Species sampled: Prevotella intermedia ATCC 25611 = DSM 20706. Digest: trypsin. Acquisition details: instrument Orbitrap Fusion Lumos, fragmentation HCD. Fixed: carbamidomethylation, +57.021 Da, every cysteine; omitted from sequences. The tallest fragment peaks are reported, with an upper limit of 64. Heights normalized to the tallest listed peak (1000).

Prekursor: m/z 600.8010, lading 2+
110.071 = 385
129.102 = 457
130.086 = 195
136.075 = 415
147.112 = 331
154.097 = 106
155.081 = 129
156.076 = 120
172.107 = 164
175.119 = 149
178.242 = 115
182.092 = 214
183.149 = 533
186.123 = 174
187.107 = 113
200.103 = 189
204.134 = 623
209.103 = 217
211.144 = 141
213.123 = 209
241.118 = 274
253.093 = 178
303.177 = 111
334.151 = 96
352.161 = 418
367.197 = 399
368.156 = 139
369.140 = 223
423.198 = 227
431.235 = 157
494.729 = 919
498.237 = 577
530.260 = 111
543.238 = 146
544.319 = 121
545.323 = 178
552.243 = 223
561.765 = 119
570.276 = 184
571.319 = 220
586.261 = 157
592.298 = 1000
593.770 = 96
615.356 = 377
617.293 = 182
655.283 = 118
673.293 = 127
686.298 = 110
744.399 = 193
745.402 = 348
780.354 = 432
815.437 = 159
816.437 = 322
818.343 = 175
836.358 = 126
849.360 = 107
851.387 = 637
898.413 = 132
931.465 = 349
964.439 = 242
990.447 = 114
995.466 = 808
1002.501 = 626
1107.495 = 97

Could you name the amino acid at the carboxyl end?
Residue: arginine (R).

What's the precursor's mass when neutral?
1199.587 Da, obtained as 2 × (m/z − 1.00728).

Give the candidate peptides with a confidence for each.
1) QAADAEALQQR | 99%

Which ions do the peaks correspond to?
172.11 is a2 | 175.12 is y1 | 182.09 is b2-H2O | 200.10 is b2 | 303.18 is y2 | 368.16 is b4-H2O | 369.14 is b4-NH3 | 431.24 is y3 | 544.32 is y4 | 615.36 is y5 | 744.40 is y6 | 815.44 is y7
Likely also present: VDHAYSYYGK (2+), giving 147.11 is y1 | 204.13 is y2 | 352.16 is b3 | 367.20 is y3 | 423.20 is b4 | 530.26 is y4 | 586.26 is b5 | 617.29 is y5 | 673.29 is b6 | 780.35 is y6 | 836.36 is b7 | 851.39 is y7